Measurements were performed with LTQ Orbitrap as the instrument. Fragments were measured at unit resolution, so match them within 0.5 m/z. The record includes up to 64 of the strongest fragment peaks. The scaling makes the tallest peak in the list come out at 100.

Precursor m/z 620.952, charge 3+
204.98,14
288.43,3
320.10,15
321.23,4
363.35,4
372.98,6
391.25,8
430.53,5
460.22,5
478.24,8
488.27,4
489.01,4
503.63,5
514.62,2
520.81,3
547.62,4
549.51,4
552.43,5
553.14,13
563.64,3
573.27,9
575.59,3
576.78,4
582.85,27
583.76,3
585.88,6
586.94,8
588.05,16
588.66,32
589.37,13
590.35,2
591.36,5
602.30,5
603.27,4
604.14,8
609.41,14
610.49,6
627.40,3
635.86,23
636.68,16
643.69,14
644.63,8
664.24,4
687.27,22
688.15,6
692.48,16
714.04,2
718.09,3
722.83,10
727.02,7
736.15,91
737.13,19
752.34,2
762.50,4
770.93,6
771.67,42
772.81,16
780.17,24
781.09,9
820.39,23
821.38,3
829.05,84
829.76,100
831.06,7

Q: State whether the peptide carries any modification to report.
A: Yes, list phosphorylation on S7.

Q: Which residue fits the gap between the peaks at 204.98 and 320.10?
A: The gap is 115.12, which matches aspartate (D), residue mass 115.03.

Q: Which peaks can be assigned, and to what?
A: y12(2+) (736.15), y14(2+) (829.05), y13(2+) (771.67), precursor-98(3+) (588.66), y14-98(2+) (780.17), y10(2+) (635.86), y11(2+) (692.48), b3 (320.10), y11-98(2+) (643.69), b2 (204.98), y14(3+) (553.14), b6-18 (573.27), y10-98(2+) (586.94), b4 (391.25), b5 (478.24), y9(2+) (552.43), b5-18 (460.22), b6 (591.36)

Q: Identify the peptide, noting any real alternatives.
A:
1. GFDASLS[Phospho]EDDIKNTLR - 98%

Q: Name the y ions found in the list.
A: y9, y10, y11, y12, y13 and y14.

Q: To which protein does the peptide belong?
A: Nucleolin 1 (NUCL1, Q9FVQ1), residues 407 to 422.

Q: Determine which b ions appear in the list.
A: b2, b3, b4, b5 and b6.

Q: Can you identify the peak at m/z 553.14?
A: That peak, m/z 553.14, is y14(3+): the last 14 residues (DASLSEDDIKNTLR), charge 3+.